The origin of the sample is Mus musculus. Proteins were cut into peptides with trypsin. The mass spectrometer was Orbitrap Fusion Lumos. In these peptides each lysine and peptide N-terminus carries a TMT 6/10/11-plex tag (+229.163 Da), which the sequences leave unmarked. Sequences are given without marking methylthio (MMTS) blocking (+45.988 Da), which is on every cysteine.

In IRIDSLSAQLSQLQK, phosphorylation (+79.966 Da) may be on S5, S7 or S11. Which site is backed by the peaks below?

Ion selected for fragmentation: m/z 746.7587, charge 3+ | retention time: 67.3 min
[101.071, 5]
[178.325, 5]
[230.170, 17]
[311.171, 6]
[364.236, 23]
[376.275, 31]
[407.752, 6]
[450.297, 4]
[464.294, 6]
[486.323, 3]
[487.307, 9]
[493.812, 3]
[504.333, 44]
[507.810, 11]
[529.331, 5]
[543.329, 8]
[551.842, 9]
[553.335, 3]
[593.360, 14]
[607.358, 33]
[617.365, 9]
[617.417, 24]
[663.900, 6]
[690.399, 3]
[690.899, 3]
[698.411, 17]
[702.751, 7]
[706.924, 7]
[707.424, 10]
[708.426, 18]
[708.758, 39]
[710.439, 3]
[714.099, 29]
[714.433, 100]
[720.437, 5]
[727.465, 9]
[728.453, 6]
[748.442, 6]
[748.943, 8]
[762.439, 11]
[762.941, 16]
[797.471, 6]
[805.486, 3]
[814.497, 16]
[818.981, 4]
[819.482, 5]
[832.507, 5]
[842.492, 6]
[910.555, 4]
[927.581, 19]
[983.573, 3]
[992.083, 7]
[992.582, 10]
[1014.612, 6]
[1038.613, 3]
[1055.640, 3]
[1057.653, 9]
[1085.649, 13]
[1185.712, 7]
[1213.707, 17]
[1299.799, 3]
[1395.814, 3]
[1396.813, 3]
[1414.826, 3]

The site is S11, and the peptide is written IRIDSLSAQLS(+79.97)QLQK. ion(s): b7(2+) at 507.810, b8(2+) at 543.329 and b8 at 1085.649 | fits: S11 | does not fit: S7. When tested against b7(2+) at 507.810, b8(2+) at 543.329 and b8 at 1085.649, the placement at S11 holds and the placement at S5 does not.

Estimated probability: 0.99
Annotated peaks:
101.071 imm(Q)
230.170 cleaved tag
364.236 b4(2+)
376.275 y1
407.752 b5(2+)
464.294 b6(2+)
486.323 y2-18
487.307 y2-17
504.333 y2
507.810 b7(2+)
543.329 b8(2+)
607.358 b9(2+)
617.417 y3
663.900 b10(2+)
698.411 b11-98(2+)
710.439 b4-17
714.099 precursor-98(3+)
727.465 b4
728.453 y4-17
762.439 b12-98(2+)
762.941 b12-98(2+) 13C
797.471 b5-17
814.497 b5
818.981 b13-98(2+)
819.482 b13-98(2+) 13C
910.555 b6-17
927.581 b6
1014.612 b7
1055.640 y7-98
1057.653 a8
1085.649 b8
1185.712 a9
1213.707 b9
1395.814 b11-98
1396.813 b11-98 13C